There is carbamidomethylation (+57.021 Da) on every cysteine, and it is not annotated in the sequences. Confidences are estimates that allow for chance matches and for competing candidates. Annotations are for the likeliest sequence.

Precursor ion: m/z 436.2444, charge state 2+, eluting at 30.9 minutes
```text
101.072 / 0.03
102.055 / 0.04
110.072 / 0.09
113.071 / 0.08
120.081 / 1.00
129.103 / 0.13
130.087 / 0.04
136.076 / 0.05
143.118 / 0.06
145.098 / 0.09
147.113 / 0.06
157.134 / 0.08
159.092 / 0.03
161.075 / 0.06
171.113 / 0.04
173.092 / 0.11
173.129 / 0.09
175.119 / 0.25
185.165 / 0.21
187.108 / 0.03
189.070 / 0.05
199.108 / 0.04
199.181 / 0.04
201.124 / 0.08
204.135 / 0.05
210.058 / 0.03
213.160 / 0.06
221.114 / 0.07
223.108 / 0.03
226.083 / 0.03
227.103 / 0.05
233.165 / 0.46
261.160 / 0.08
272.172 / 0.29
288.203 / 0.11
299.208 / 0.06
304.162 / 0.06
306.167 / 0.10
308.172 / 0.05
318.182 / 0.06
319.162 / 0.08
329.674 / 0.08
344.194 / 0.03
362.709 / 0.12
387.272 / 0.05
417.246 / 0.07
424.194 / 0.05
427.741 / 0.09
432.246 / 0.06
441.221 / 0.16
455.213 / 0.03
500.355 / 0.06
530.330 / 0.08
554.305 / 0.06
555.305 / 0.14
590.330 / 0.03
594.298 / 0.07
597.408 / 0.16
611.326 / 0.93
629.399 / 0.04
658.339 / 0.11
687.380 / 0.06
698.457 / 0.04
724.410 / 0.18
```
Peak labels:
| m/z | ion |
|---|---|
| 102.055 | immonium E |
| 110.072 | immonium H |
| 120.081 | immonium F |
| 143.118 | internal LG-CO |
| 171.113 | internal LG |
| 175.119 | y1 |
| 233.165 | a2 |
| 261.160 | b2 |
| 304.162 | y2 |
| 306.167 | y5++ |
| 308.172 | internal GLH |
| 318.182 | b3 |
| 362.709 | y6++ |
| 424.194 | y3-NH3 |
| 441.221 | y3 |
| 554.305 | y4 |
| 594.298 | y5-NH3 |
| 611.326 | y5 |
| 724.410 | y6 |
Assignment: FLGLHER
Probability: 0.99
Modified residues: none
Molecular formula: C40H62N12O10
Theoretical neutral mass: 870.4712 Da
Precursor error: +3.5 ppm
Matched intensity: 54%
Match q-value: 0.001
Neutral mass: 870.474 Da
Stretches of unproven order: none

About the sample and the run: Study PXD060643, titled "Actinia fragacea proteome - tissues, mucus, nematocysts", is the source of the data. Derived from Actinia fragacea. Sample conditions: extract: SDT buffer protein extract, trypsin digest. Peptides were produced with trypsin as the protease. Run on Q Exactive HF, fragmented with HCD.